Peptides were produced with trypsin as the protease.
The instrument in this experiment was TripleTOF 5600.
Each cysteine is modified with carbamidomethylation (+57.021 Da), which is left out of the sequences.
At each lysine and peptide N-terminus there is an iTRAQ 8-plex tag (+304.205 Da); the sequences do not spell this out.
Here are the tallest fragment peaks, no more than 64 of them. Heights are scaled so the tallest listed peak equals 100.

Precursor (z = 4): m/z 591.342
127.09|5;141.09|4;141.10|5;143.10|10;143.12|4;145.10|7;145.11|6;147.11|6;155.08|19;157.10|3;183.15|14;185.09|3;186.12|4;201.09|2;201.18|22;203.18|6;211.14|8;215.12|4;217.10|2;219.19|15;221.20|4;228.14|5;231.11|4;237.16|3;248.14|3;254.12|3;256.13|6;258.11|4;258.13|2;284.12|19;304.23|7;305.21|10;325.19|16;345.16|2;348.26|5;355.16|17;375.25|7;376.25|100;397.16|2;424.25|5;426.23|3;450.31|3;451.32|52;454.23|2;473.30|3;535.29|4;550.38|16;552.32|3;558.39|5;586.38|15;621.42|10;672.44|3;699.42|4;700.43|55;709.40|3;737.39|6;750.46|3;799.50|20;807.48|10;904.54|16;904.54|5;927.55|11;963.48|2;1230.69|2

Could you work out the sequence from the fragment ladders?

The precursor appears at m/z 591.342 with charge 4+; its neutral mass is 2361.339 Da.

The y series goes from the C-terminus, and its starting value is water plus a proton (19.018):
y1 451.32: +432.30 = K(+304.21)
y2 550.38: +99.06 = V
y3 621.42: +71.04 = A
y4 750.46: +129.04 = E
y5 807.48: +57.02 = G
y6 904.54: +97.06 = P
Last y -> MH+ (whole peptide): 1457.81 = a stretch of undetermined residues

The b-ion series, read from the N-terminus, with a start of 1.007 (one proton):
b1 376.25: +375.24 = A with the terminal +304.21
b2 473.30: +97.05 = P
b3 586.38: +113.08 = L/I
b4 700.43: +114.05 = N
b5 799.50: +99.07 = V
b6 927.55: +128.05 = Q

From b 927.55, y 904.54 and the neutral mass: 531.26 = a stretch of undetermined residues

From these steps alone: APLNVQ(531.26 Da)PGEAVK. L = Leu or Ile.

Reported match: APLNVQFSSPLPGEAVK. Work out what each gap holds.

FSSPL weighs 531.269, for the gap of 531.26.
Calculated mass 2361.352 Da; observed 2361.339 Da.

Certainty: 99%
Matched peaks: y1+ at 451.32 | y2+ at 550.38 | y3+ at 621.42 | y4+ at 750.46 | y5+ at 807.48 | y6+ at 904.54 | b1+ at 376.25 | b2+ at 473.30 | b3+ at 586.38 | b4+ at 700.43 | b5+ at 799.50 | b6+ at 927.55 | y11-H2O++ at 709.40 | a1+ at 348.26 | a3+ at 558.39 | a4+ at 672.44 | PG-CO internal at 127.09 | PG internal at 155.08 | SP-CO internal at 157.10 | PL-CO internal at 183.15 | SP internal at 185.09 | EA internal at 201.09 | PL internal at 211.14 | LN internal at 228.14 | GEA internal at 258.11 | PGE internal at 284.12 | PLN internal at 325.19 | PGEA internal at 355.16 | PLNV internal at 424.25 | PGEAV internal at 454.23 | cleaved tag at 305.21